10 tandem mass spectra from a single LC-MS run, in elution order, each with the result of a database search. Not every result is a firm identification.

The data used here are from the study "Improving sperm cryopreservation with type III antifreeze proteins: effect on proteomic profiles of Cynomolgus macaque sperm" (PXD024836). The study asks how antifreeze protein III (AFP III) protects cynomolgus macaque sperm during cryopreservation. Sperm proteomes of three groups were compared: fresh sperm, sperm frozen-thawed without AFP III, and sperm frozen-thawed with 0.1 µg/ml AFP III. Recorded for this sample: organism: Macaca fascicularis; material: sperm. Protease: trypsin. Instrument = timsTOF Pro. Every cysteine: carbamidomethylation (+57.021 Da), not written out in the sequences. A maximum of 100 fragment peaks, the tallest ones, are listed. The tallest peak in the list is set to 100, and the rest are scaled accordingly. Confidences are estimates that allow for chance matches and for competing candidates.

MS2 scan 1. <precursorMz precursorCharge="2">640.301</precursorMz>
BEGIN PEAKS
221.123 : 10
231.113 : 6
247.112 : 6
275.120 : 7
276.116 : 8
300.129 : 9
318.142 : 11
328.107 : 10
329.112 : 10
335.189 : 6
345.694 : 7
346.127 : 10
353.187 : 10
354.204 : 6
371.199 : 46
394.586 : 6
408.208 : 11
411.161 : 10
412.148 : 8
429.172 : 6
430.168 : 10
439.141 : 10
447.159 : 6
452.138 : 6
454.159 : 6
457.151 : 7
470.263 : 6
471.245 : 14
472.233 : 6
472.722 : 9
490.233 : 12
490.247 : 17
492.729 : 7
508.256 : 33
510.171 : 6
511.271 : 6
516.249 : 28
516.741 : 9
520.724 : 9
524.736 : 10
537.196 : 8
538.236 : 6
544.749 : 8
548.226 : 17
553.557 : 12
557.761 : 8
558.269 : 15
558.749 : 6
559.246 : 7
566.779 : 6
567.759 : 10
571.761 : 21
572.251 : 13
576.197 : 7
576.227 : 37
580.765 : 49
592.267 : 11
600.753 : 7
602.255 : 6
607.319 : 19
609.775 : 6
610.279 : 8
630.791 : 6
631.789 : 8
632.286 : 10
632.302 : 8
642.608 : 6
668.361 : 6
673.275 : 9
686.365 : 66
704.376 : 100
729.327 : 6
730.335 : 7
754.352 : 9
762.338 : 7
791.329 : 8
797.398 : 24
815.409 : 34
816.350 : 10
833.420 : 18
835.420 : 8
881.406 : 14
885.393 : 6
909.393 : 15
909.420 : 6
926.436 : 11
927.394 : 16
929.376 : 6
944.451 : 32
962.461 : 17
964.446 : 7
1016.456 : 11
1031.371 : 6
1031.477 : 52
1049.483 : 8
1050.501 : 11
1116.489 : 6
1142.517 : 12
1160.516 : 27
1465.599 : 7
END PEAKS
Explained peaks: 371.199: y3, 508.256: y4, 607.319: y5, 704.376: y6, 833.420: y7, 962.461: y8, 1031.477: y9, 516.249: y9++, 566.779: y10++, 318.142: b3, 576.227: b5, 673.275: b6, 909.420: b8, 353.187: y3-H2O, 490.247: y4-H2O, 686.365: y6-H2O, 815.409: y7-H2O, 408.208: y7-H2O++, 944.451: y8-H2O, 472.722: y8-H2O++, 557.761: y10-H2O++, 558.269: y10-NH3++, 231.113: b2-H2O, 300.129: b3-H2O, 429.172: b4-H2O, 754.352: b7-H2O, 221.123: a2, 881.406: a8, 631.789: precursor-NH3++, 471.245: int PVHH, 632.286: precursor-NH3++ isotope
Possible peptides:
1) FTS[Dehydrated]EEPVHHSK: 0.55
2) FTSE[Dehydrated]EPVHHSK: 0.25
3) FTSEE[Dehydrated]PVHHSK: 0.10
Same sequence; the site is what is uncertain.

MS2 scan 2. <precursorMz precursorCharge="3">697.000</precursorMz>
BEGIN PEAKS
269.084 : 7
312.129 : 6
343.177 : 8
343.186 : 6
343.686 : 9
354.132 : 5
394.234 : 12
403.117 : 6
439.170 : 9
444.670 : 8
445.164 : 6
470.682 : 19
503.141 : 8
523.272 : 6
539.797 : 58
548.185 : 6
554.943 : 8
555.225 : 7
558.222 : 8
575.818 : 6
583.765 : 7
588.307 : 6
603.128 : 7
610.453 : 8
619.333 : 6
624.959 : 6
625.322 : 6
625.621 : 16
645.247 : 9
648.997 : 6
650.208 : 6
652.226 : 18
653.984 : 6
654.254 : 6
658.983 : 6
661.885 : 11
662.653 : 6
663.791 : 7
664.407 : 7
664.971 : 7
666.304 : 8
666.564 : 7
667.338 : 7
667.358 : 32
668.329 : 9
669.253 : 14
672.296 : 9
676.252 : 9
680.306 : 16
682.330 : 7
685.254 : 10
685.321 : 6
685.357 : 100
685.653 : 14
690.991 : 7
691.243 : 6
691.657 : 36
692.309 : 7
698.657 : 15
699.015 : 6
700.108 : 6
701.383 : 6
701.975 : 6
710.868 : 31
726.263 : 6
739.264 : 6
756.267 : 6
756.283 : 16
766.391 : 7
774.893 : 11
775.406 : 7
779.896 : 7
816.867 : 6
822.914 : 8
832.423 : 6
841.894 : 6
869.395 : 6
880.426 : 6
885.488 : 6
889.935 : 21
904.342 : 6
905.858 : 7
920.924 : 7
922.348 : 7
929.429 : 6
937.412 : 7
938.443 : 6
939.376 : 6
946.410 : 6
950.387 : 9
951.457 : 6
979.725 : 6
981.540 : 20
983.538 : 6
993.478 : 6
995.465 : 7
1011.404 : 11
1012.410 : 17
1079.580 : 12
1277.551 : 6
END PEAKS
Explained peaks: 588.307: y5, 685.357: y6, 343.186: y6++, 981.540: y9, 539.797: y10++, 667.358: y13++, 710.868: y14++, 766.391: y15++, 880.426: y17++, 658.983: y19+++, 558.222: b5, 669.253: b6, 756.283: b7, 1011.404: b10, 668.329: y6-NH3, 312.129: b3-H2O, 652.226: b6-NH3, 739.264: b7-NH3, 690.991: precursor-H2O+++
Possible peptides:
1) NTNNNQ[Ammonia-loss]SPSAPPAKPPSTQR: 0.35

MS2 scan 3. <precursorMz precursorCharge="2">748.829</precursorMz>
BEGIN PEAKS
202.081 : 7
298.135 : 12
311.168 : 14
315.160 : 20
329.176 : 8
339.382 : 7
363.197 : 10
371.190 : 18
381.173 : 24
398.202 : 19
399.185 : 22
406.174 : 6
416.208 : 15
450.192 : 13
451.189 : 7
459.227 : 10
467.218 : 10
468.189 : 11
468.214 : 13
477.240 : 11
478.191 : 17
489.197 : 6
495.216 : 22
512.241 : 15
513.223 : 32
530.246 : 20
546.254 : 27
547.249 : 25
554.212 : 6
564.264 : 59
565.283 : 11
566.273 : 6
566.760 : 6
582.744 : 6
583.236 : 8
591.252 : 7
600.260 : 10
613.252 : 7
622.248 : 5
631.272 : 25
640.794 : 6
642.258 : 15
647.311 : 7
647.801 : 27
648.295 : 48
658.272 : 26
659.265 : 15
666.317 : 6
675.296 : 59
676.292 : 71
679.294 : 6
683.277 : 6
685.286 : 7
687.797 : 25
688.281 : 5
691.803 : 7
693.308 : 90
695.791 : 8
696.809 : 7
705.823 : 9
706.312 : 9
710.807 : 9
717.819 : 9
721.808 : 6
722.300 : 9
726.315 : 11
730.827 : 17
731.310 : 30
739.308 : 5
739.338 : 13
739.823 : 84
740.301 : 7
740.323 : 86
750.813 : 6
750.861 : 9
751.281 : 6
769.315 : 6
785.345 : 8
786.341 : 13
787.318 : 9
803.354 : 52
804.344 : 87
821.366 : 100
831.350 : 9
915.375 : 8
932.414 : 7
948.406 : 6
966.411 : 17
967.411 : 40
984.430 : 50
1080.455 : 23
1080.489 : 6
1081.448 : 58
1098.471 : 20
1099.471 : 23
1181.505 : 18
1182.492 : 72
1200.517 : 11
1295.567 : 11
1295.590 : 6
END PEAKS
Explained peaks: 363.197: y3, 477.240: y4, 564.264: y5, 693.308: y6, 821.366: y7, 984.430: y8, 1081.448: y9, 1182.492: y10, 1295.590: y11, 648.295: y11++, 202.081: b2, 315.160: b3, 416.208: b4, 513.223: b5, 676.292: b6, 804.344: b7, 459.227: y4-H2O, 546.254: y5-H2O, 547.249: y5-NH3, 675.296: y6-H2O, 803.354: y7-H2O, 966.411: y8-H2O, 967.411: y8-NH3, 582.744: y10-H2O++, 583.236: y10-NH3++, 696.809: y12-NH3++, 298.135: b3-NH3, 398.202: b4-H2O, 399.185: b4-NH3, 495.216: b5-H2O, 658.272: b6-H2O, 659.265: b6-NH3, 786.341: b7-H2O, 787.318: b7-NH3, 915.375: b8-H2O, 739.823: precursor-H2O++, 740.323: precursor-NH3++, 311.168: int NLT-H2O, 329.176: int NLT
Possible peptides:
1) SNLTN[Ammonia-loss]YQESNTSR: 0.60
2) SNLTNYQ[Ammonia-loss]ESNTSR: 0.10
Same sequence; the site is what is uncertain.

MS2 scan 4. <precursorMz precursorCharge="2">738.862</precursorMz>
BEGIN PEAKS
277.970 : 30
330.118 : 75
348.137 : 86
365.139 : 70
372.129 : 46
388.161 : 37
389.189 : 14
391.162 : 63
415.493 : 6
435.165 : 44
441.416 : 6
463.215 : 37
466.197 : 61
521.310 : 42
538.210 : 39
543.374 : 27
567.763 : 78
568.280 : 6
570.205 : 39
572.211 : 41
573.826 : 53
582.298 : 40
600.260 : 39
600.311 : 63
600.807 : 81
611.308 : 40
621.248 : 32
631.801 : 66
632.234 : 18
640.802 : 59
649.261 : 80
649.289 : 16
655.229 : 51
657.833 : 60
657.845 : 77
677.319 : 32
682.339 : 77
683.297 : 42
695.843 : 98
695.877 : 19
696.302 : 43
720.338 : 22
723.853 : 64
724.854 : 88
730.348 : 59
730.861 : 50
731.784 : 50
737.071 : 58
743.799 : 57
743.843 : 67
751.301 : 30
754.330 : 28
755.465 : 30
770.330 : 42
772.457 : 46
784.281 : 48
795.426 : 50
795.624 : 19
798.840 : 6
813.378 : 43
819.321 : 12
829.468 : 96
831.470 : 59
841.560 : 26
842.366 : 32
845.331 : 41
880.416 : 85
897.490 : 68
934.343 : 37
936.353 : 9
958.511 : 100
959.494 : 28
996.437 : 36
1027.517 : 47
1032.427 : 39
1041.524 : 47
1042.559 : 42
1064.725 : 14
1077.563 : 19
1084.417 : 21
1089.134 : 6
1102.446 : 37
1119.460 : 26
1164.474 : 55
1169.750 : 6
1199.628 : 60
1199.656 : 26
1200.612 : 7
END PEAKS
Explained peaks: 543.374: y5, 772.457: y7, 829.468: y8, 958.511: y9, 1199.628: y12, 600.311: y12++, 365.139: b3, 819.321: b8, 934.343: b9, 730.348: precursor-NH3++, 600.807: y12++ isotope
Possible peptides:
1) YNSAT[Dehydrated]EGNDIALVK: 0.30
2) YNS[Dehydrated]ATEGNDIALVK: 0.05
Same sequence; the site is what is uncertain.

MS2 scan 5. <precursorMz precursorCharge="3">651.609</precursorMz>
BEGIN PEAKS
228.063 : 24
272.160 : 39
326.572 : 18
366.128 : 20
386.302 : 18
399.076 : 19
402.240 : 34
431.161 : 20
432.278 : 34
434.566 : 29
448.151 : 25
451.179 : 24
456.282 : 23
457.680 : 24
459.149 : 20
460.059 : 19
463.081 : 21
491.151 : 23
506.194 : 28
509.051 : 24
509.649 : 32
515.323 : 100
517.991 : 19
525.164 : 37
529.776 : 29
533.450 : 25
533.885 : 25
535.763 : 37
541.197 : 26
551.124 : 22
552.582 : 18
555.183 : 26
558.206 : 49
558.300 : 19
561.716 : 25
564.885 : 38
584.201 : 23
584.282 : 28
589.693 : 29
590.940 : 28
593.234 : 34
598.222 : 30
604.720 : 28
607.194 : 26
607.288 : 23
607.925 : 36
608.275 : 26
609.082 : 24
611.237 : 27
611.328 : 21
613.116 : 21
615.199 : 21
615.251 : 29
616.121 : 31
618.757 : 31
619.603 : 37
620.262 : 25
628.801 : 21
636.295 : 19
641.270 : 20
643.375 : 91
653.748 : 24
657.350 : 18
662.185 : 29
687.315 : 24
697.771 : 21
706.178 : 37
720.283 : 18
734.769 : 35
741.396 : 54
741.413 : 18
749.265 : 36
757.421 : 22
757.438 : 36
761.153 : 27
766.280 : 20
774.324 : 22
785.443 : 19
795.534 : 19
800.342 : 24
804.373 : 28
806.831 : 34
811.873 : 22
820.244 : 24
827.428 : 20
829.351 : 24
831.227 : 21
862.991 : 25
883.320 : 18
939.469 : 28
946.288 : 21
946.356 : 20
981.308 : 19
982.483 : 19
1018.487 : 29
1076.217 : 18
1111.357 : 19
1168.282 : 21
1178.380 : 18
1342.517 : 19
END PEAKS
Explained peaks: 402.240: y3, 515.323: y4, 643.375: y5, 757.438: y6, 811.873: y13++, 981.308: b7, 491.151: b7++, 555.183: b8++, 827.428: y7-NH3, 535.763: y9-NH3++, 628.801: y10-NH3++, 662.185: b5-H2O, 883.320: b7-H3PO4, 506.194: b8-H3PO4++, 1178.380: b9-H2O, 589.693: b9-H2O++
Possible peptides:
1) YS[Phospho]PHDWDQSNQLQVR: 0.60

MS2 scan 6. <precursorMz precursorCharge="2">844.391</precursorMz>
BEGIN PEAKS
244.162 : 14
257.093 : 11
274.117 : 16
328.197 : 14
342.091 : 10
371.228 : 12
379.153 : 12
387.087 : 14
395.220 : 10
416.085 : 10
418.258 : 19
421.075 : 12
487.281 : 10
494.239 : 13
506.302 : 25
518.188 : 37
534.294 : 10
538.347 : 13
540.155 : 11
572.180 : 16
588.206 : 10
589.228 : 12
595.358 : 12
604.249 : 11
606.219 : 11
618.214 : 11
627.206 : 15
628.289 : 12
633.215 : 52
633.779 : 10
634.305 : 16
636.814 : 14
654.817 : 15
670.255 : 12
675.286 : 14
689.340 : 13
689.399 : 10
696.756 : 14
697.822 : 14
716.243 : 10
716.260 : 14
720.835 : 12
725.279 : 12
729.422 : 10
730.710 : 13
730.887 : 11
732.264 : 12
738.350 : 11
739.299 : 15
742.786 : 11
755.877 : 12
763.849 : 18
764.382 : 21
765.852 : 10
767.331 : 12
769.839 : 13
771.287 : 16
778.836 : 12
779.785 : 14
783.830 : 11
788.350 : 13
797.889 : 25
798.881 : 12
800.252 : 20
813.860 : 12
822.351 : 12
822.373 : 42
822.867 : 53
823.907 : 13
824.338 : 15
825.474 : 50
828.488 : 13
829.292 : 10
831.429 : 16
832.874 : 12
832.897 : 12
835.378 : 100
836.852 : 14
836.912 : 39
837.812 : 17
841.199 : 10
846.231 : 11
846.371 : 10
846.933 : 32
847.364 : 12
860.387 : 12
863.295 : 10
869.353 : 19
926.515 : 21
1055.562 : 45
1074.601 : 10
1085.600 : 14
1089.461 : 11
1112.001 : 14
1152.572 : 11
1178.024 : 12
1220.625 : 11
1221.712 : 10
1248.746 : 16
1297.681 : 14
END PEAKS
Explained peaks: 418.258: y4, 487.281: y5, 825.474: y9, 926.515: y10, 1055.562: y11, 274.117: b2, 518.188: b4, 633.215: b5, 863.295: b7, 1152.572: y12-H2O, 634.305: y13-H2O++, 778.836: y15-H2O++, 835.378: precursor-H2O++
Possible peptides:
1) LCEDDETPGALS[Dehydrated]GLTK: 0.35

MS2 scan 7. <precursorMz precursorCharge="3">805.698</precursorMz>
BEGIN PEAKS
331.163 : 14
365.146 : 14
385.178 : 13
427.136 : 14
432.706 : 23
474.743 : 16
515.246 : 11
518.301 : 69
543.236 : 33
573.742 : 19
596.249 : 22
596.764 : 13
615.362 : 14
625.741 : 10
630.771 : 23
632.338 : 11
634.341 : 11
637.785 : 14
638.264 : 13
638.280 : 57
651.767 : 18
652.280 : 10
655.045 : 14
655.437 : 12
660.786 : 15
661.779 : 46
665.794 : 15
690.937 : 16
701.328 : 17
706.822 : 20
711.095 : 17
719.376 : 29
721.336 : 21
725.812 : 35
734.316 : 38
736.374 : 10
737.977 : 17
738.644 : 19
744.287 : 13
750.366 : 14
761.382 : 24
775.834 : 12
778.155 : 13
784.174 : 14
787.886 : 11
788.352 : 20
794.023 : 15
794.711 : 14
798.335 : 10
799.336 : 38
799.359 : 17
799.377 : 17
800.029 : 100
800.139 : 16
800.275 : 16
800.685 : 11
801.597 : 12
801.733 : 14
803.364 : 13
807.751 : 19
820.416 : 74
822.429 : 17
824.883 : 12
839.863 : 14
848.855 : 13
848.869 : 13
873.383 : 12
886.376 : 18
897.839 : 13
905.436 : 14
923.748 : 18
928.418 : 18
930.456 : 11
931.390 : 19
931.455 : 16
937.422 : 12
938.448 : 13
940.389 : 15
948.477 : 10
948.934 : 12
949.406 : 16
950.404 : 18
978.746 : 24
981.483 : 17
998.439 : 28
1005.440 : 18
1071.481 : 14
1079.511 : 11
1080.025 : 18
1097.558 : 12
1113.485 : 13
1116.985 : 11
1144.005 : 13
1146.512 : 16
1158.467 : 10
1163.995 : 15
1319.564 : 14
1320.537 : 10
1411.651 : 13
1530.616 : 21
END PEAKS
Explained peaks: 518.301: y4, 632.338: y5, 719.376: y6, 820.416: y7, 948.477: y8, 474.743: y8++, 824.883: y13++, 1079.511: y18++, 1144.005: y19++, 543.236: b5, 1005.440: b9, 596.249: b10++, 1320.537: b11, 660.786: b11++, 734.316: b12++, 798.335: b13++, 848.869: b14++, 949.406: b16++, 930.456: y8-H2O, 931.455: y8-NH3, 928.418: y15-NH3++, 427.136: b4-NH3, 886.376: b8-H2O, 651.767: b11-H2O++, 652.280: b11-NH3++, 725.812: b12-NH3++, 839.863: b14-H2O++, 940.389: b16-H2O++, 800.029: precursor-NH3+++
Possible peptides:
1) QEN[Deamidated]AVSHHTWEFQTSNPVFR: 0.80
2) Q[Deamidated]ENAVSHHTWEFQTSNPVFR: 0.05
Same sequence; the site is what is uncertain.

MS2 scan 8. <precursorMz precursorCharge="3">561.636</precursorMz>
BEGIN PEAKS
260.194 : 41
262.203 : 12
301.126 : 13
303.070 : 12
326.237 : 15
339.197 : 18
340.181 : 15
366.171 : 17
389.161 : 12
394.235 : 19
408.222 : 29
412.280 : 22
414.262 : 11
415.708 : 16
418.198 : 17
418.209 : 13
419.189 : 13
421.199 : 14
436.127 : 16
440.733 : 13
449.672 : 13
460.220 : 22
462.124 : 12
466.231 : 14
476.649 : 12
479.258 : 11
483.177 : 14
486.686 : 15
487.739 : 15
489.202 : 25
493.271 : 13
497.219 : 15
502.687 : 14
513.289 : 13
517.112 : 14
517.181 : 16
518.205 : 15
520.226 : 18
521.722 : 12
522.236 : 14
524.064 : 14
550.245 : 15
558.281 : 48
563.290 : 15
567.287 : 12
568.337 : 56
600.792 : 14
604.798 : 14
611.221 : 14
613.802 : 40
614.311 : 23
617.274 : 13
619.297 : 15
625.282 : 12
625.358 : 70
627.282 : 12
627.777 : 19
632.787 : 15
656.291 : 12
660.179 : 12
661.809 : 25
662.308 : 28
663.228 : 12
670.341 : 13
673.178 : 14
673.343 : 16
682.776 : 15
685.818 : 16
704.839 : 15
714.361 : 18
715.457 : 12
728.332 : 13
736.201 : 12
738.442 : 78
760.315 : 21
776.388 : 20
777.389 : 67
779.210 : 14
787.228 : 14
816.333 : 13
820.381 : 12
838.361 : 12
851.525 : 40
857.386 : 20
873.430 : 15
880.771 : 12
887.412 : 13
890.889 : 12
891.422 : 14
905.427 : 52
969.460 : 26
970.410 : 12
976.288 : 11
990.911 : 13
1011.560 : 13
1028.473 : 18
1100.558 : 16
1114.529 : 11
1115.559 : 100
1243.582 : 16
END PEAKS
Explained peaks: 260.194: y2, 776.388: y6, 905.427: y7, 1115.559: y9, 558.281: y9++, 326.237: b3, 568.337: b5, 887.412: y7-H2O, 613.802: y10-NH3++, 339.197: int QPL, 340.181: int PLQ[Deamidated]
Possible peptides:
1) LVLNQPLQ[Deamidated]SYHELK: 0.45

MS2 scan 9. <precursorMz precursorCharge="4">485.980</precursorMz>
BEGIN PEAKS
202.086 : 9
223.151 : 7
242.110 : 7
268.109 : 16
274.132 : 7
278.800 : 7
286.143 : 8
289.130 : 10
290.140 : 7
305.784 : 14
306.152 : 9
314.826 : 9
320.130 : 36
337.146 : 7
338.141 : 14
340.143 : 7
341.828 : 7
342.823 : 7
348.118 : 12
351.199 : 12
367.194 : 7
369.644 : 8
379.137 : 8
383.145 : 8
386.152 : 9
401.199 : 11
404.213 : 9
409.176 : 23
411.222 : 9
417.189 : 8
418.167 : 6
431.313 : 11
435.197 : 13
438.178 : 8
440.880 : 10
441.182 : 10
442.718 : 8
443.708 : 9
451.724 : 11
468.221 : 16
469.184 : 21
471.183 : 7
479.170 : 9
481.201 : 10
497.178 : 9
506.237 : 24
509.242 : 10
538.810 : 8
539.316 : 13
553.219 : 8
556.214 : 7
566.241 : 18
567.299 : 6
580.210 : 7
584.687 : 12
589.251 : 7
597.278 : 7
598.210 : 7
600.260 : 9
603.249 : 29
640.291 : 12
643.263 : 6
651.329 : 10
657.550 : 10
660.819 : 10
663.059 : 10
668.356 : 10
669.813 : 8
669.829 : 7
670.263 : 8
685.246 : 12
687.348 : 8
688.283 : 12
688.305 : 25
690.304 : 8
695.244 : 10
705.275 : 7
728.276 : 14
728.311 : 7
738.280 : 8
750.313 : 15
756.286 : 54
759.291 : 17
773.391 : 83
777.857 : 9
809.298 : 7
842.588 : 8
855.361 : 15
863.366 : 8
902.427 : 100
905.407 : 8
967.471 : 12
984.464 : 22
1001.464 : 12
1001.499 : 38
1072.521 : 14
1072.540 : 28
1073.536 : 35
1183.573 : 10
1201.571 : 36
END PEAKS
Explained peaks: 306.152: y2, 435.197: y3, 506.237: y4, 773.391: y7, 902.427: y8, 451.724: y8++, 1001.499: y9, 1072.540: y10, 1201.571: y11, 669.829: y12++, 401.199: b4, 289.130: y2-NH3, 417.189: y3-H2O, 418.167: y3-NH3, 442.718: y8-H2O++, 984.464: y9-NH3, 1183.573: y11-H2O, 660.819: y12-H2O++, 905.407: y17-H2O++, 320.130: int AHE-H2O, 338.141: int AHE, 340.143: int MAH, 348.118: int SEM, 409.176: int AHEA, 469.184: int EMAH, 1073.536: y10 isotope
Possible peptides:
1) IASEMAHEAVELT[Dehydrated]AAEMR: 0.80

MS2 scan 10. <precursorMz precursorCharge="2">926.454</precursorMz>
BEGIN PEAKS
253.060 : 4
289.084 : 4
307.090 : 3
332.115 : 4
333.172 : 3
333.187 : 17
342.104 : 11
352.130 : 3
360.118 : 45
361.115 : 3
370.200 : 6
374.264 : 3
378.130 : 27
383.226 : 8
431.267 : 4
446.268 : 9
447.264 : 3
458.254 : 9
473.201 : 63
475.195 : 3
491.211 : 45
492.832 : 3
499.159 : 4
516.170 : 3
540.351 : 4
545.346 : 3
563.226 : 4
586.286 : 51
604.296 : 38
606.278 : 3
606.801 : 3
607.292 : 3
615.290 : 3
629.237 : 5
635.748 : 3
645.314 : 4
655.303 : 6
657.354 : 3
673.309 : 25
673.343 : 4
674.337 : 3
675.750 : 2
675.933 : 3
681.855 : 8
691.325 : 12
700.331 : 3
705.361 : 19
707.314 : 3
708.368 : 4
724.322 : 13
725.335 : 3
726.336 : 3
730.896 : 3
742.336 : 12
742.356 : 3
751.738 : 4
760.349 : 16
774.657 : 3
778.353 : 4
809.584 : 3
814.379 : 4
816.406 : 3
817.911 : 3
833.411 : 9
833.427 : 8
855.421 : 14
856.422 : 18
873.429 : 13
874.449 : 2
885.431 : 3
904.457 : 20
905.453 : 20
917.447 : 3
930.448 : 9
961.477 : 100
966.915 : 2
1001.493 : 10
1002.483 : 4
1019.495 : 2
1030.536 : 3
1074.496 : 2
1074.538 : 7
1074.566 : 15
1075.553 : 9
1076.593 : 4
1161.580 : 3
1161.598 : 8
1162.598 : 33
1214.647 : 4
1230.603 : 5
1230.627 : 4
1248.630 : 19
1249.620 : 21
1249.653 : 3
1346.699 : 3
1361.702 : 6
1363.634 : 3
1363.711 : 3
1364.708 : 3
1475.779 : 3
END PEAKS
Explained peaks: -
Possible peptides: unassigned